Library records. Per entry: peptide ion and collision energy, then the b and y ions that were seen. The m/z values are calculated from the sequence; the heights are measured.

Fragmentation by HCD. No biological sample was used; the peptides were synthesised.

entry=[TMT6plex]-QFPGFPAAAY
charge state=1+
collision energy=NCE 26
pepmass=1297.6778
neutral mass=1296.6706
# m/e,norm. int.,annotation
358.229,15,b1
492.245,14,y5
505.297,44,b2
602.350,3,b3
639.314,2,y6
659.371,12,b4
793.388,45,y8
806.440,100,b5
903.493,3,b6
940.456,25,y9
974.530,19,b7
1045.567,30,b8
1116.604,34,b9

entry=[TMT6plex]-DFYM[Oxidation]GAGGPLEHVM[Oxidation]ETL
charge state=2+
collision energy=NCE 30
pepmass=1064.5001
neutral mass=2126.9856
# m/e,norm. int.,annotation
233.150,3,y2
345.197,33,b1
362.192,2,y3
492.266,12,b2
509.228,5,y4
608.296,4,y5
655.329,14,b3
745.355,19,y6
760.856,100,b12++
802.364,10,b4
810.390,64,b13++
859.386,7,b5
874.398,7,y7
883.908,31,b14++
930.423,17,b6
948.429,22,b15++
987.444,10,b7
998.953,16,b16++
1044.466,25,b8
1084.534,3,y9
1141.519,4,b9
1198.577,6,y11
1254.603,10,b10
1326.636,4,y13
1383.645,30,b11
1520.704,4,b12

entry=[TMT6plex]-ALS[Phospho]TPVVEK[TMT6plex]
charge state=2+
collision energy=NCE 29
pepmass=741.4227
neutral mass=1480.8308
# m/e,norm. int.,annotation
301.207,67,b1
376.276,75,y1
414.291,69,b2
505.318,35,y2
604.387,25,y3
682.337,10,b4
800.508,100,y5
901.556,69,y6
977.527,8,b7

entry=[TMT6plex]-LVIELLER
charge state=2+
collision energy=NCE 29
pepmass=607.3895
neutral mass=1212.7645
# m/e,norm. int.,annotation
175.119,100,y1
343.254,41,b1
442.323,31,b2
530.330,51,y4
555.407,11,b3
659.372,10,y5
684.449,62,b4
772.456,23,y6
797.533,58,b5
871.525,57,y7
910.617,19,b6
1039.660,71,b7

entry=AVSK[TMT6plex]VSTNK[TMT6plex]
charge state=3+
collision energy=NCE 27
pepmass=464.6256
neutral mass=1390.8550
# m/e,norm. int.,annotation
171.113,42,b2
308.205,29,b4++
376.276,29,y1
490.319,55,y2
567.866,20,y6++
591.366,70,y3
611.382,100,y7++
615.403,34,b4
678.398,99,y4
714.471,13,b5
777.467,16,y5